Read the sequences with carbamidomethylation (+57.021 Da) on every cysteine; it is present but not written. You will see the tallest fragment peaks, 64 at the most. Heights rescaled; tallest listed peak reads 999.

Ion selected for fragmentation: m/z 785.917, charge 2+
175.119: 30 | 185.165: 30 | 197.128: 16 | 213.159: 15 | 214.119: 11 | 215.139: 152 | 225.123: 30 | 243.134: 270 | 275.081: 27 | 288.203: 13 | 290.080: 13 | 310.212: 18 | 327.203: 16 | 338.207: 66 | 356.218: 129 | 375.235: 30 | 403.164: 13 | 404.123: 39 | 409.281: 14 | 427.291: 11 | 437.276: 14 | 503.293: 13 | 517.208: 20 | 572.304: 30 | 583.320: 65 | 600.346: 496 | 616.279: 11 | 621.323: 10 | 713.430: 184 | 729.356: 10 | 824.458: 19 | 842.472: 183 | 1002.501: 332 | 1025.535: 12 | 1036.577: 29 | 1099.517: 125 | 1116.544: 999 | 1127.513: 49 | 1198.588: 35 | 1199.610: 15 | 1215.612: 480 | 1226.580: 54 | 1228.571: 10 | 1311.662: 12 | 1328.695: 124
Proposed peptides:
  ELLVNCELPQSLR | secure
Modified residues: only the fixed ones
Elemental formula: C67H115N19O22S
Monoisotopic mass: 1569.8185 Da
Intensity explained: 93%
Neutral mass: 1569.819 Da
Residues whose order the peaks leave open: E1-L2
Identified fragments: 1116.544 y9; 600.346 y5; 1215.612 y10; 1002.501 y8; 243.134 b2; 713.430 y6; 842.472 y7; 215.139 a2; 356.218 b3; 1099.517 y9-NH3; 1328.695 y11; 338.207 b3-H2O; 583.320 y5-NH3; 404.123 int NCE; 1198.588 y10-NH3; 185.165 int LV-CO; 175.119 y1; 225.123 b2-H2O; 375.235 y3; 275.081 int NC; 517.208 int NCEL; 824.458 y7-H2O; 327.203 int LVN; 213.159 int LV; 437.276 b4-H2O; 288.203 y2; 403.164 int CEL; 503.293 y4; 290.080 int CE; 1311.662 y11-NH3; 214.119 int VN; 729.356 b6

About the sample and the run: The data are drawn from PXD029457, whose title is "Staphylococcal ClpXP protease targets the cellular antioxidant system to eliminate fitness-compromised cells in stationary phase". The sample was prepared from Staphylococcus aureus. The enzyme used for digestion was trypsin. Instrument for these spectra: Orbitrap Fusion Lumos.